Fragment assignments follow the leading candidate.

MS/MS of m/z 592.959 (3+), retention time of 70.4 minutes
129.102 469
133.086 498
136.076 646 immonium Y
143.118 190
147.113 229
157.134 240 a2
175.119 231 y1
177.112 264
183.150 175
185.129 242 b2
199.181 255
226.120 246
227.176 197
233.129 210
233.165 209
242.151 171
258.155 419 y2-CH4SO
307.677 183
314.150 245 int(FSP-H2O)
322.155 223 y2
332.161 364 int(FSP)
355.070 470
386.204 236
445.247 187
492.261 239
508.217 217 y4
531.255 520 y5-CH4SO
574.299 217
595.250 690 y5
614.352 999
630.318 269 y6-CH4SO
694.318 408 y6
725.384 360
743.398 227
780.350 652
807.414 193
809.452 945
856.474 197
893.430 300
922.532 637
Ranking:
  ALIQYFSPYVSADM(ox)R (high)
Modified residues: oxidation on M14
Elemental formula: C81H121N19O24S
Calculated monoisotopic mass: 1775.8553 Da
Precursor neutral mass: 1775.855 Da
Residues the ladder does not order: A1-L2, I3-Y9, A12-D13
Another precursor seems to contribute: EIRPALELLEPIEQK, charge 3, m/z 593.34; its peaks: 147.113 -> y1; 614.352 -> y5; 743.398 -> y6; 809.452 -> b7; 856.474 -> y7; 922.532 -> b8

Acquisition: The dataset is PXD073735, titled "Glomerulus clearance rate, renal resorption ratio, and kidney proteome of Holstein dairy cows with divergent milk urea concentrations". Sample from Bos taurus. Recorded for this sample: strain: German Holstein; material: kidney cortex and medulla; medium: total mixed ration, 15% crude protein. Digested with trypsin. MS used: Q Exactive HF.